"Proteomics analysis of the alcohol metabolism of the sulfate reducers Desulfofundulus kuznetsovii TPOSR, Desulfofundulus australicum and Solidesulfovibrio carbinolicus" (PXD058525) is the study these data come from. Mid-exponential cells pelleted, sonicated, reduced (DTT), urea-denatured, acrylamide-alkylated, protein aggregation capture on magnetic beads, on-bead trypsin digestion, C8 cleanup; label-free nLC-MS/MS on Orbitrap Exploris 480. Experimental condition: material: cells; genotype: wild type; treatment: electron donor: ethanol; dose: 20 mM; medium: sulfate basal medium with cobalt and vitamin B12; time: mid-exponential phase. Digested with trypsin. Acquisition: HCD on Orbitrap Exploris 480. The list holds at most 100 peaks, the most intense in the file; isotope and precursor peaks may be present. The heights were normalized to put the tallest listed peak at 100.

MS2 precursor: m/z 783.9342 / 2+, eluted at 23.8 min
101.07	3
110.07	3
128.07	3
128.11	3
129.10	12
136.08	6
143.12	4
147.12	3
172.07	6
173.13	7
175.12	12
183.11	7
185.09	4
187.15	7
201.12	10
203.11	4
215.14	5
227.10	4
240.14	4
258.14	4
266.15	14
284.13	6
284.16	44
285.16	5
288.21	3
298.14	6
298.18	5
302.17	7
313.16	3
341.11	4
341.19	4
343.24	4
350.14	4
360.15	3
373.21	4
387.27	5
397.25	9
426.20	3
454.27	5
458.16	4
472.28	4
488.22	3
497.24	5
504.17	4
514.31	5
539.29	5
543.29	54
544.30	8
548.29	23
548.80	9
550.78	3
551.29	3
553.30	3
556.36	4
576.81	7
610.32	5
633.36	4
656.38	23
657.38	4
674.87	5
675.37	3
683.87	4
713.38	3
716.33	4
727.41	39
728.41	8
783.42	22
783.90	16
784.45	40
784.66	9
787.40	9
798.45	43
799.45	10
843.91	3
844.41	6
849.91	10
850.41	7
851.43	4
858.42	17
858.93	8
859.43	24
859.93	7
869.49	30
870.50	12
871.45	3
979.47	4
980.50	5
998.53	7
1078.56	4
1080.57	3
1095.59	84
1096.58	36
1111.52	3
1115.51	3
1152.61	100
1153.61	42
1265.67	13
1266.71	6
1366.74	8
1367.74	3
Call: VTTLGPEAAALPAAER (99%)
PTMs: none
Formula: C68H115N19O23
Precursor error: +8.0 ppm
Cleavages seen: 11 of 15
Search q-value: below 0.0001
Protein: Asparagine--tRNA ligase (asnS, A0A4P6HN73)
Location: 177-192
Precursor neutral mass: 1565.854 Da
Stretches of unproven order: V1-T2, P12-E15
Fragment ions: 175.12 (y1), 543.29 (y5), 656.38 (y6), 727.41 (y7), 798.45 (y8), 869.49 (y9), 998.53 (y10), 1095.59 (y11), 548.29 (y11²⁺), 1152.61 (y12), 576.81 (y12²⁺), 1366.74 (y14), 683.87 (y14²⁺), 201.12 (b2), 302.17 (b3), 472.28 (b5), 1078.56 (y11-NH3), 539.29 (y11-H2O²⁺), 674.87 (y14-H2O²⁺), 183.11 (b2-H2O), 284.16 (b3-H2O), 397.25 (b4-H2O), 454.27 (b5-H2O), 173.13 (a2), 185.09 (int TT-H2O), 187.15 (int TL-CO), 203.11 (int TT), 215.14 (int TL), 227.10 (int PE), 240.14 (int PAA), 284.13 (int GPE), 298.14 (int PEA), 373.21 (int TTLG), 553.30 (int PEAAAL), 285.16 (b3-H2O M+1), 544.30 (y5 M+1), 548.80 (y11²⁺ M+1), 657.38 (y6 M+1), 675.37 (y14-H2O²⁺ M+1), 728.41 (y7 M+1), 799.45 (y8 M+1), 1096.58 (y11 M+1), 1153.61 (y12 M+1), 1367.74 (y14 M+1)